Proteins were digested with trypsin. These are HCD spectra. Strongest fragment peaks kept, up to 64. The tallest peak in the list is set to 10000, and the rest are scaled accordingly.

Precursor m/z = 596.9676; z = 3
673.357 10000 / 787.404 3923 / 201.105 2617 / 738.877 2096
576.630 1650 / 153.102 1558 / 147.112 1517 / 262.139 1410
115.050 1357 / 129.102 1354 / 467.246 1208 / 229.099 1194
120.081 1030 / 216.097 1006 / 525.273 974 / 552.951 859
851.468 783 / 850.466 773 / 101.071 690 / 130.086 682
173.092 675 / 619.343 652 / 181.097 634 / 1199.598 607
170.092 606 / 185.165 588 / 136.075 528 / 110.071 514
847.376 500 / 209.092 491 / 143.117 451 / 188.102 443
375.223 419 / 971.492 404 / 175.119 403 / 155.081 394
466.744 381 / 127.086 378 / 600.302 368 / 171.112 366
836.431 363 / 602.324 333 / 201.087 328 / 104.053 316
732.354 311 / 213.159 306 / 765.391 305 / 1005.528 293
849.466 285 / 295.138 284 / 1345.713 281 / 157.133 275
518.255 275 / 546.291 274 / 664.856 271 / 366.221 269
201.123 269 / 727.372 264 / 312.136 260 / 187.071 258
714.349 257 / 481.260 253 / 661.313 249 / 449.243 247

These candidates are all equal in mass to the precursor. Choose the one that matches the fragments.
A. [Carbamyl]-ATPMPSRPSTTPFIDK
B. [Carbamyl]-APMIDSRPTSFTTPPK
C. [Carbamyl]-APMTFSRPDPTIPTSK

Best fit: A

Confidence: firm
Fragment matches: imm M at 104.053, b1 at 115.050, imm F at 120.081, y1-H2O at 129.102, y1-NH3 at 130.086, y1 at 147.112, a2 at 188.102, int. PM-CO at 201.105, b2 at 216.097, int. PM at 229.099, y2 at 262.139, b3-H2O at 295.138, y3 at 375.223, y14^3 at 525.273, y5 at 619.343, y12^2 at 673.357, y13^2 at 738.877, y14^2 at 787.404, y9 at 1005.528, y12 at 1345.713